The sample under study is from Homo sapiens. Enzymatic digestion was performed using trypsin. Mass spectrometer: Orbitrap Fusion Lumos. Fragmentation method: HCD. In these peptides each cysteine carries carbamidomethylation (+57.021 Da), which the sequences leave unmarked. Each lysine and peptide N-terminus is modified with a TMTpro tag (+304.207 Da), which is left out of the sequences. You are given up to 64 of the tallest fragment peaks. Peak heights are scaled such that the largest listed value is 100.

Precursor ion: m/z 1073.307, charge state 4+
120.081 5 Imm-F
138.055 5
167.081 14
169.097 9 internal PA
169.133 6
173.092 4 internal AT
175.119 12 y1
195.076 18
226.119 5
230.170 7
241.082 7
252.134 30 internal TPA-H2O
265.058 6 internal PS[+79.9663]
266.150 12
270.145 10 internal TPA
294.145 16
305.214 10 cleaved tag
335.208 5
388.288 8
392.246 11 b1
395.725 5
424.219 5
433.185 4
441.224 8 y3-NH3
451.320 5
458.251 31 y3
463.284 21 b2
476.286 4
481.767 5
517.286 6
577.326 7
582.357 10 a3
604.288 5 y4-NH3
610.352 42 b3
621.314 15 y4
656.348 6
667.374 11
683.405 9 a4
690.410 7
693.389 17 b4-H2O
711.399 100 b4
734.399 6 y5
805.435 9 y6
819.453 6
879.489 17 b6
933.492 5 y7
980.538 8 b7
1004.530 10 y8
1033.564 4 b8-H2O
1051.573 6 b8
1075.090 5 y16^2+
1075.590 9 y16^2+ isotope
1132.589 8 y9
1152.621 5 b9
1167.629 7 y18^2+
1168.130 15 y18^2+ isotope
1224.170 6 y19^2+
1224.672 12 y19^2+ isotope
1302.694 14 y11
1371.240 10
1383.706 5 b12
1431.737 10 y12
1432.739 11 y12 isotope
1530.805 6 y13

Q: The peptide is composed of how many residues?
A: 35 residues long.

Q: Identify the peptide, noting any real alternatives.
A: SAFTPATATGSSPS[+79.9663]PVLGQGEKVEGLQAQALYPWR
Confidence: strong, 85%
Also possible: SAFTPATATGSS[+79.9663]PSPVLGQGEKVEGLQAQALYPWR - very weak, 10%
Same sequence; the site is what is uncertain.

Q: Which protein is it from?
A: Intersectin-1 (ITSN1, Q15811), residues 891 to 925.

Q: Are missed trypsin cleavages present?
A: 1, C-terminal to K22.